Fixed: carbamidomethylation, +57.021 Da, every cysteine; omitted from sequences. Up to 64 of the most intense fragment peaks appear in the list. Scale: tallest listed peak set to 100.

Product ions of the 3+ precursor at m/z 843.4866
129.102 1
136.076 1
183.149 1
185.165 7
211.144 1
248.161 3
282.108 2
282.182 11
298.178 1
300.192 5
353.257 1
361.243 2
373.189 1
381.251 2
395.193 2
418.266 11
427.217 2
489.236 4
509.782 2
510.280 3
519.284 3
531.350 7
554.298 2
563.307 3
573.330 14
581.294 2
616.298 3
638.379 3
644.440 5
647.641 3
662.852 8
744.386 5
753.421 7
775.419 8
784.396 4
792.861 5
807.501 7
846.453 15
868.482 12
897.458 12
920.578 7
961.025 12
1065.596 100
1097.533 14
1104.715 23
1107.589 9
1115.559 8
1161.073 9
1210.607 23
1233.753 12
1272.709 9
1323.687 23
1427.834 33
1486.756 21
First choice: IVSVPLYDTLGHEALLYIIGLTK - secure
Mods: none; Formula: C120H194N26O33; Calculated mass: 2527.4302 Da; Mass error: +3.1 ppm; Cleavages seen: 12 of 22; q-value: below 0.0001; Protein: AMP-binding enzyme domain-containing protein (BN1205_004020, B9QDD7); Species: Toxoplasma gondii; Order not shown by the fragments: I1-S3, P5-L10, G11-H12, A14-L15, T22-K23
Ion assignments: y2 +TK (248.16); y3 +L (361.24); y4 +G (418.27); y5 +I (531.35); y6 +I (644.44); y7 +Y (807.50); y8 +L (920.58); y10 +AL (1104.72); y11 +E (1233.75); y13 +GH (1427.83); y19++ (1065.60); b3 +IVS (300.19); y1-H2O (129.10); b3-H2O (282.18); b4-H2O (381.25); a2 (185.17); internal-PL-CO (183.15); internal-PL (211.14); internal-PLYD (489.24); imm Y (136.08)

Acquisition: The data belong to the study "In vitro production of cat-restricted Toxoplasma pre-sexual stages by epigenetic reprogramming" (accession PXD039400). The study's record names Homo sapiens and Toxoplasma gondii RH. The sample: strain: RH AP2XII-1 mAID / AP2XI-2 mAID; material: infected human foreskin fibroblast cells; genotype: AP2XII-1 and AP2XI-2 conditional double knockdown (auxin-inducible degron); treatment: indole-3-acetic acid (AP2 depletion); time: 48 h; medium: DMEM with 10% fetal bovine serum. Proteins were cut into peptides with trypsin. The instrument used was Q Exactive HF.